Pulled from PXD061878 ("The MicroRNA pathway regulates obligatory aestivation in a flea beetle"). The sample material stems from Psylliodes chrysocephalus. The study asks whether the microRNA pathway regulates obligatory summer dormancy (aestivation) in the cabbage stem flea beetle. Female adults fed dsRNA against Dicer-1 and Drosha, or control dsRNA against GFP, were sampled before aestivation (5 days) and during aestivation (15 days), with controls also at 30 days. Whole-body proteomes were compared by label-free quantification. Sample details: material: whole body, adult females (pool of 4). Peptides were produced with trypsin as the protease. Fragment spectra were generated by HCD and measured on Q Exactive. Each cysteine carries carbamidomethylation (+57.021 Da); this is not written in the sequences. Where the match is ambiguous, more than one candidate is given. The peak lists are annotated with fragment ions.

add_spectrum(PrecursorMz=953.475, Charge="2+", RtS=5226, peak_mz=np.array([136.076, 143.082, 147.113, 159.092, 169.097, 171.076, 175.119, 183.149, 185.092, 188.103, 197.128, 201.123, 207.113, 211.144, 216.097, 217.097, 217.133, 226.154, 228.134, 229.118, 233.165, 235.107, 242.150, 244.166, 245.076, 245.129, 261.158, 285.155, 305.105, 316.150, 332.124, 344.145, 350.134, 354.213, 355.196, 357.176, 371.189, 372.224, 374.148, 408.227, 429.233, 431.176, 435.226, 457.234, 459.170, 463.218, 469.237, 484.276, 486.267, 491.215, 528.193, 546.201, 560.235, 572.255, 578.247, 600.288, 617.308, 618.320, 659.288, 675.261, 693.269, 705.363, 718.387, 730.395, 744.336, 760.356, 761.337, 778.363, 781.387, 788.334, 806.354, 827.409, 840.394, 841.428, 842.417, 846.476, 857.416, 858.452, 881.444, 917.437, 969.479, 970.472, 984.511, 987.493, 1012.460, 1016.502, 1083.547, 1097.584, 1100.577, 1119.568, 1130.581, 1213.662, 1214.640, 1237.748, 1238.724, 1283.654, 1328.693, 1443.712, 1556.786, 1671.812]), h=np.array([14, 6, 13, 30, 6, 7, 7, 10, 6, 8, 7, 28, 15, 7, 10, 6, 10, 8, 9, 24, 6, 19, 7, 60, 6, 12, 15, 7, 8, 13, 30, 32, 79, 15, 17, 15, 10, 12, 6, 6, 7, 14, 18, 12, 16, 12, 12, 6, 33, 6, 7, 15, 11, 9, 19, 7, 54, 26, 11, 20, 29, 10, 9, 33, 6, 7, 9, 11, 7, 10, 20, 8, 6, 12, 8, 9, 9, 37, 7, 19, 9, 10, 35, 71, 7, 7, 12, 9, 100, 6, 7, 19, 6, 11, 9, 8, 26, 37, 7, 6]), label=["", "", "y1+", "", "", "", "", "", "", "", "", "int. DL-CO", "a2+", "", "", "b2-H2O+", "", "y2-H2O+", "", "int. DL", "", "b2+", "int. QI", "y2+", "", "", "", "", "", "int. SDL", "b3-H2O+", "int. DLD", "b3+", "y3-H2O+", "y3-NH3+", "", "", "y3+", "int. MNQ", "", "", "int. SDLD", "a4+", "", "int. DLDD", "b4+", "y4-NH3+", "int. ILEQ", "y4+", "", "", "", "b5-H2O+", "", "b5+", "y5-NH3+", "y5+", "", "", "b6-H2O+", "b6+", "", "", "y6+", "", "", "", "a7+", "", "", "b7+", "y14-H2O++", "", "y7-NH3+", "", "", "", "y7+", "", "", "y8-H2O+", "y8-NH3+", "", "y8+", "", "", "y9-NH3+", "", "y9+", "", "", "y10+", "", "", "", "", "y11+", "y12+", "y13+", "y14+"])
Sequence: FSDLDDILEQIMNQPK
Estimated probability: 90%
Theoretical neutral mass: 1904.9190 Da | Matched intensity: 66% | Cleavages seen: 14 of 15 | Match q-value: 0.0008 | Order taken from the database: F1-S2